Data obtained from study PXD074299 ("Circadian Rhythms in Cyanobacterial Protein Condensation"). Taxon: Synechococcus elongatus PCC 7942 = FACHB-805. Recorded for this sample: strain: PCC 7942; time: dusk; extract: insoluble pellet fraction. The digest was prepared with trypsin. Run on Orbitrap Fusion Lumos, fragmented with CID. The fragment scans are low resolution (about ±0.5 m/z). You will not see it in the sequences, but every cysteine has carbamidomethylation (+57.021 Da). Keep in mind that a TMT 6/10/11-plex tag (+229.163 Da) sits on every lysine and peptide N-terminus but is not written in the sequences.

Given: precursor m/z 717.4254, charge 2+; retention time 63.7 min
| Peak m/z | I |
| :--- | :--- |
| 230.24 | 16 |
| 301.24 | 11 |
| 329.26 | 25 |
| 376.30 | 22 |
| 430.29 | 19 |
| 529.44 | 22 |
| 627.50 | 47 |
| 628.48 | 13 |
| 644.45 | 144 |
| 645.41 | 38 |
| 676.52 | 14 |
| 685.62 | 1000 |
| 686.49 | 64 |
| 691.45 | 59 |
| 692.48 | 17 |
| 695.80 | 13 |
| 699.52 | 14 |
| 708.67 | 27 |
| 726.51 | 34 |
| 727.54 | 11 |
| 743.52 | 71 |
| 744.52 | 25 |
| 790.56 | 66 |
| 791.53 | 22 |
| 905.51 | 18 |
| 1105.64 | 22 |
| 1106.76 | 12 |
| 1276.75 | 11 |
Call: VTVDVPAM[+15.9949]K
Posterior probability: 99%
Also possible: none found
Mods: oxidation on M8
Theoretical neutral mass: 1432.8365 Da
Share of listed intensity explained: 35%
Backbone bonds with an ion: 6 of 8
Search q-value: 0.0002
Protein match: Uncharacterized protein (Synpcc7942_1632, Q31MQ7)
Protein positions: 161-169
Organism: Synechococcus elongatus
Residues the ladder does not order: P6-M8
Assigned peaks: b4 644.45 | b5 743.52 | y5 790.56 | y4 691.45 | b4 isotope 645.41 | b5-NH3 726.51 | precursor-H2O++ 708.67 | b1 329.26 | b5 isotope 744.52 | y8 1105.64 | b3 529.44 | y1 376.30 | y5 isotope 791.53 | b2 430.29 | y4 isotope 692.48 | y8 isotope 1106.76 | a1 301.24 | b5-NH3 isotope 727.54